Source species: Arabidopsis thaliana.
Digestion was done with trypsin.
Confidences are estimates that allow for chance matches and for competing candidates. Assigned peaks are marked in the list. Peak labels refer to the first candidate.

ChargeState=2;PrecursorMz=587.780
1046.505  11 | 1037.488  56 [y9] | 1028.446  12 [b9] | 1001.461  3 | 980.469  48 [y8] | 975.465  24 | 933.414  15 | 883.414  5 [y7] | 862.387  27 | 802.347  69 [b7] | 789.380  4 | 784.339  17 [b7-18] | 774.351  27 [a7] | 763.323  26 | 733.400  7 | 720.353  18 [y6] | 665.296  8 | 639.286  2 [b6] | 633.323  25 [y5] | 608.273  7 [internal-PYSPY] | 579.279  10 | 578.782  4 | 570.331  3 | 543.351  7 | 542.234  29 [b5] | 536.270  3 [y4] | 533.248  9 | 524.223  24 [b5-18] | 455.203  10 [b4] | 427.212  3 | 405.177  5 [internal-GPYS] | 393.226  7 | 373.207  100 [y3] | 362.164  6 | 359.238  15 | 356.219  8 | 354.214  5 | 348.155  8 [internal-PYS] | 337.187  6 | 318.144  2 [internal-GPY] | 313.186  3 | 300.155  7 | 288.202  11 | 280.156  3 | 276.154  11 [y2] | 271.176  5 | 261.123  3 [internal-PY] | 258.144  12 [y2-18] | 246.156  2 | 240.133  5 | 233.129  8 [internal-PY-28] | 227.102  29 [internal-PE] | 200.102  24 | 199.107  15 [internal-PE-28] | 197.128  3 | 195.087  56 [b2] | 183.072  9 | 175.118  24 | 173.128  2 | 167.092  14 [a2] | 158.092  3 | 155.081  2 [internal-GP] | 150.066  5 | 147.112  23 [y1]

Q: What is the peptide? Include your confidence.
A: HGPYSPYPEK [near certain, 99%]

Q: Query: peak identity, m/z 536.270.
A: The peak at m/z 536.270 is assigned to y4, which represents the last 4 residues (YPEK), charge 1+.

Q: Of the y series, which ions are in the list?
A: y1, y2, y3, y4, y5, y6, y7, y8 and y9.

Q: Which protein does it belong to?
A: Uncharacterized protein (AXX17_At3g44550, A0A178V8C7), residues 797 to 806 (other genes whose proteins hold it: 5).

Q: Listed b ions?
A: b2, b4, b5, b6, b7 and b9.